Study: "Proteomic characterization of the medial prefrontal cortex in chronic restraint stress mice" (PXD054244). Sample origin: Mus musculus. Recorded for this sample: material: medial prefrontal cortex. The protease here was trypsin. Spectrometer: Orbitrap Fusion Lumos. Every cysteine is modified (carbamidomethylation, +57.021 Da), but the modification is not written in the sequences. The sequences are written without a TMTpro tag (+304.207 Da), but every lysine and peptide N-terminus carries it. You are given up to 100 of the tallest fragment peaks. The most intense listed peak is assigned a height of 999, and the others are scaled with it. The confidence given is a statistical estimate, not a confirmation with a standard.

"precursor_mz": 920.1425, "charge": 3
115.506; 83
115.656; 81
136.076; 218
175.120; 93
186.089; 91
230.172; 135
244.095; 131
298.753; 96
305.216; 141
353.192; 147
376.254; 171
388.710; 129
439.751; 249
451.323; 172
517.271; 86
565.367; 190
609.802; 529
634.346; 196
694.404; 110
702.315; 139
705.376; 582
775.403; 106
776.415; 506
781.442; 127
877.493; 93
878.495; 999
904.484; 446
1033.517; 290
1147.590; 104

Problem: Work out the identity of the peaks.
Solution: Imm-Y 136.08, NA internal 186.09, EN internal 244.10, whole tag 305.22, b1 376.25, y5 2+ 439.75, y1 451.32, y2 565.37, b3 634.35, y3 694.40, b4 705.38, b5 776.42, y4 781.44, y5 878.50, b6 904.48, b7 1033.52

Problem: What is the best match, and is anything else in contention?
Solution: AEEAAQENASDYLAIPSENK
Confidence: very strong, 99%

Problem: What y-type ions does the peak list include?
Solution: y1, y2, y3, y4 and y5.

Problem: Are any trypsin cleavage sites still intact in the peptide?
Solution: It has none.

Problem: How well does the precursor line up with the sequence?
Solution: Expected m/z 920.1391; deviation +3.7 ppm.